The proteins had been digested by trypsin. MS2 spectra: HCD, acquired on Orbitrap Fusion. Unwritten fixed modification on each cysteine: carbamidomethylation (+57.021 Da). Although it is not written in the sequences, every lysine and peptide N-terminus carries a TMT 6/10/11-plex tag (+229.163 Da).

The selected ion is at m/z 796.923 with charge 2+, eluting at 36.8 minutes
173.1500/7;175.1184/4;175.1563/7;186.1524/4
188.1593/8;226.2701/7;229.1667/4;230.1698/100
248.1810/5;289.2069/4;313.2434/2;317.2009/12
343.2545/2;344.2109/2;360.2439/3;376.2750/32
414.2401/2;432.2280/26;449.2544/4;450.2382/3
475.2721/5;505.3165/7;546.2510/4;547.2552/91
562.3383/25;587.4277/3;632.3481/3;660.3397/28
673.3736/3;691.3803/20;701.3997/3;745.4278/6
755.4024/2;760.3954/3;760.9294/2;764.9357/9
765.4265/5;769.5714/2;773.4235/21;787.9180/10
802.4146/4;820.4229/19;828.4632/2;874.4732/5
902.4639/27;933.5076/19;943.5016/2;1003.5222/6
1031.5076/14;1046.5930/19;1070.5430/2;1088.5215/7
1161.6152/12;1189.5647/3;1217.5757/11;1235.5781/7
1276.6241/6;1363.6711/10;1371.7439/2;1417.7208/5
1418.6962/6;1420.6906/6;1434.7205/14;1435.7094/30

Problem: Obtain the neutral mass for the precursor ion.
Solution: Mass (neutral) 1591.831 Da, computed as (m/z − 1.00728) × 2.

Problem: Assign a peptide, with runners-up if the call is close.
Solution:
* SDDILEEGEK [0.99]

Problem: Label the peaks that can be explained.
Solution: 230.1698 [whole tag], 289.2069 [a1], 317.2009 [b1], 376.2750 [y1], 432.2280 [b2], 505.3165 [y2], 547.2552 [b3], 562.3383 [y3], 632.3481 [a4], 660.3397 [b4], 673.3736 [y4-18], 691.3803 [y4], 745.4278 [a5], 773.4235 [b5], 787.9180 [precursor-18^2], 802.4146 [y5-18], 820.4229 [y5], 874.4732 [a6], 902.4639 [b6], 933.5076 [y6], 1031.5076 [b7], 1046.5930 [y7], 1088.5215 [b8], 1161.6152 [y8], 1217.5757 [b9]

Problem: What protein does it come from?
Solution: tRNA (guanine(27)-N(2))-dimethyltransferase (TRMT1L, Q7Z2T5), residues 337 to 346.

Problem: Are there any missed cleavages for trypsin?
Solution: None.

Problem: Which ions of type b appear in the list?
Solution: b1, b2, b3, b4, b5, b6, b7, b8 and b9.